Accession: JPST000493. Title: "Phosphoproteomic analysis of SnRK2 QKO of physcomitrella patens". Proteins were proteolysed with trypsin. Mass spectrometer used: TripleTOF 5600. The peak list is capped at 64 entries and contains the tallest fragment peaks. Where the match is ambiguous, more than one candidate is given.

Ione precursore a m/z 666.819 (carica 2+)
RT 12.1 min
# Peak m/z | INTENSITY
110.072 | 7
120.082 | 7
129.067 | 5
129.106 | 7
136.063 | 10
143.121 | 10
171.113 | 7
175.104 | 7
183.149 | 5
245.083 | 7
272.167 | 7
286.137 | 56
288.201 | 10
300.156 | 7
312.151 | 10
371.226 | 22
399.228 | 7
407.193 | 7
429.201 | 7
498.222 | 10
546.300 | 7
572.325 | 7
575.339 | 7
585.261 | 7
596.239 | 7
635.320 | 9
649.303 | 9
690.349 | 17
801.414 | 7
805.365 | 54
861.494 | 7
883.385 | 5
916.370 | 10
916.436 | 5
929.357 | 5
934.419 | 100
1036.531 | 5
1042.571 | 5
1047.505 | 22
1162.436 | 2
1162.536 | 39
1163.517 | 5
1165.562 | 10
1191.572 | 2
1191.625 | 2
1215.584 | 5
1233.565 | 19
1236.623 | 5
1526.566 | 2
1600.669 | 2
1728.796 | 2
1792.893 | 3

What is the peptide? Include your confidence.
VADIQ(deam)DDASELR [99%]

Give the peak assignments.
[(143.12, "a2"), (171.11, "b2"), (286.14, "b3"), (288.20, "y2"), (300.16, "internal-ADI"), (399.23, "b4"), (429.20, "internal-ADIQ(deam)"), (690.35, "y6"), (805.37, "y7"), (934.42, "y8"), (1047.51, "y9"), (1162.54, "y10"), (1233.57, "y11")]